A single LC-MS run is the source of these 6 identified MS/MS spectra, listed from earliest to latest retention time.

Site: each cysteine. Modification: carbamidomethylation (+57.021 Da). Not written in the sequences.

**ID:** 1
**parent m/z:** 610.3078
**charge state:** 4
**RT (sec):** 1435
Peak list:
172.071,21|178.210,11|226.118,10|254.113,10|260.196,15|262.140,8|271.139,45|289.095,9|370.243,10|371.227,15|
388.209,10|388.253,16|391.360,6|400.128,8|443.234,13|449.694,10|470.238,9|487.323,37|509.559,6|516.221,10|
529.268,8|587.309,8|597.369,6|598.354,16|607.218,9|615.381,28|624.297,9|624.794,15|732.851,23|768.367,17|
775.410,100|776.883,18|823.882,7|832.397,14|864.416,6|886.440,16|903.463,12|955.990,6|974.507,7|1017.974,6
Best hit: NGVQMAIDKHNAANAQCQVQLK (confidence 90%)
Bonds covered: 9 of 21
Peak labels: 172.071 (b(2)) | 254.113 (b(3)-NH3) | 260.196 (y(2)) | 271.139 (b(3)) | 289.095 (internal QC) | 370.243 (y(3)-H2O) | 371.227 (y(3)-NH3) | 388.209 (y(6)^2+) | 388.253 (y(3)) | 470.238 (b(9)-H2O^2+) | 487.323 (y(4)) | 516.221 (internal QCQV) | 598.354 (y(5)-NH3) | 615.381 (y(5)) | 732.851 (b(14)^2+) | 768.367 (b(15)^2+) | 775.410 (y(6)) | 823.882 (b(16)-NH3^2+) | 832.397 (b(16)^2+) | 886.440 (y(7)-NH3) | 903.463 (y(7)) | 974.507 (y(8))

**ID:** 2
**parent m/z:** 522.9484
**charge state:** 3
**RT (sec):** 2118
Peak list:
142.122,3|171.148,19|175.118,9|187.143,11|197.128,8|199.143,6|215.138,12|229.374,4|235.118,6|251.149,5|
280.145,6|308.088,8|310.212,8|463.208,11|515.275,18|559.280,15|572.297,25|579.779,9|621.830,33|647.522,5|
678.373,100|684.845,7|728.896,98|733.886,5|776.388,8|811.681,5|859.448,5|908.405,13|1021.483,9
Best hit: VVLPHLYGEPGETR (confidence 90%)
Bonds covered: 6 of 13
Peak labels: 171.148 (a(2)) | 175.118 (y(1)) | 199.143 (b(2)) | 280.145 (y(5)^2+) | 559.280 (y(5)) | 579.779 (y(10)^2+) | 684.845 (y(12)^2+) | 908.405 (y(8)) | 1021.483 (y(9))

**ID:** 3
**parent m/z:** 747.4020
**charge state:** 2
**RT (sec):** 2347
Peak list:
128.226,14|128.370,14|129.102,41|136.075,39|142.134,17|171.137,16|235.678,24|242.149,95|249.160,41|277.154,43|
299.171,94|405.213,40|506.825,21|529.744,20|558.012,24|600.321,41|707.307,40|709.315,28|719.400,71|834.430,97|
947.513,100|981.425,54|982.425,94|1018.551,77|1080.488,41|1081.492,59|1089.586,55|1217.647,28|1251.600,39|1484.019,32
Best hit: YLQAALDGTVVSTR (confidence 90%)
Bonds covered: 6 of 13; Source protein: Oxidoreductase, 2-nitropropane dioxygenase family protein (MSMEG_6004, A0R4Z2); Taxon: Mycolicibacterium smegmatis
Peak labels: 136.075 (imm. Y) | 242.149 (internal LQ) | 249.160 (a(2)) | 277.154 (b(2)) | 405.213 (b(3)) | 600.321 (y(12)-H2O^2+) | 719.400 (y(7)) | 834.430 (y(8)) | 947.513 (y(9)) | 1018.551 (y(10)) | 1089.586 (y(11)) | 1217.647 (y(12))

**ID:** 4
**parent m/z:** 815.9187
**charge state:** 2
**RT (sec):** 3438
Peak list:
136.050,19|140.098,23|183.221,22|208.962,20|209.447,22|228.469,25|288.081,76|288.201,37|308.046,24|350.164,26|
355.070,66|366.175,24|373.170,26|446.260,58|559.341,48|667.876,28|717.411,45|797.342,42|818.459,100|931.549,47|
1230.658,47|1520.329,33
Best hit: GDDIANNLTSAIGELK (confidence 90%)
Bonds covered: 7 of 15
Peak labels: 288.081 (b(3)) | 446.260 (y(4)) | 559.341 (y(5)) | 717.411 (y(7)) | 818.459 (y(8)) | 931.549 (y(9)) | 1230.658 (y(12))

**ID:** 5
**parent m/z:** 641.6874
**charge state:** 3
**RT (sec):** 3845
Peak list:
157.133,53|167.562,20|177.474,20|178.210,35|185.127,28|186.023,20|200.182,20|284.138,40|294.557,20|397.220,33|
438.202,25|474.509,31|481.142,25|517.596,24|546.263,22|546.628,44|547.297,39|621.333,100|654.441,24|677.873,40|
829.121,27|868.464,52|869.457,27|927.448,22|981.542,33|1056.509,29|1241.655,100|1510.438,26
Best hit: AITPWLPYLGTLEHVGR (confidence 90%)
Bonds covered: 6 of 16; Source protein: Peptidase (MSMEI_5230, I7GF90); Taxon: Mycolicibacterium smegmatis
Peak labels: 157.133 (a(2)) | 185.127 (b(2)) | 284.138 (internal PW) | 397.220 (y(7)-H2O^2+) | 546.628 (y(14)^3+) | 621.333 (y(11)^2+) | 677.873 (y(12)^2+) | 868.464 (y(8)) | 981.542 (y(9)) | 1241.655 (y(11))

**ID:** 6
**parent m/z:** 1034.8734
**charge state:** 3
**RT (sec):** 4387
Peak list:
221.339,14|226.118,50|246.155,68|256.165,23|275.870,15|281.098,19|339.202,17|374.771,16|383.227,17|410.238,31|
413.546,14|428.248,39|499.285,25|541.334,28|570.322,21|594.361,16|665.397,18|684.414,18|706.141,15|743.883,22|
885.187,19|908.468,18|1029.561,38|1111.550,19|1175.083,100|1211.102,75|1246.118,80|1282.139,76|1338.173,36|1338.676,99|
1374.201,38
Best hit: ATALALAAAGAELYLTDRDADGLVQTVADAR (confidence 90%)
Bonds covered: 8 of 30; Source protein: Short chain dehydrogenase (MSMEG_1011, A0QR74); Taxon: Mycolicibacterium smegmatis
Peak labels: 226.118 (b(3)-H2O) | 246.155 (y(2)) | 256.165 (internal ALA) | 339.202 (b(4)-H2O) | 410.238 (b(5)-H2O) | 428.248 (b(5)) | 541.334 (b(6)) | 594.361 (b(7)-H2O) | 665.397 (b(8)-H2O) | 743.883 (y(14)^2+) | 908.468 (y(17)^2+) | 1029.561 (y(10)) | 1175.083 (y(22)^2+) | 1246.118 (y(24)^2+) | 1338.173 (y(26)^2+) | 1338.676 (y(26)^2+ isotope)

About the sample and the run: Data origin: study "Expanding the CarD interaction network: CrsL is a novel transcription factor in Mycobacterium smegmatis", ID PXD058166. Source organism: Mycolicibacterium smegmatis. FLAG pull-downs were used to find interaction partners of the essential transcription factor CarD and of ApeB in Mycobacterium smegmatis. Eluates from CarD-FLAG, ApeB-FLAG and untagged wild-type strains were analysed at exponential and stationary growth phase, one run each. Sample details: material: cells; genotype: wild type (untagged); time: stationary phase (24 h); medium: Middlebrook 7H9 with 0.2% glycerol and 0.05% Tween 80; extract: anti-FLAG immunoprecipitation eluate. Peptides were generated by digestion with trypsin. MS instrument: Orbitrap Fusion Lumos | fragmentation: HCD.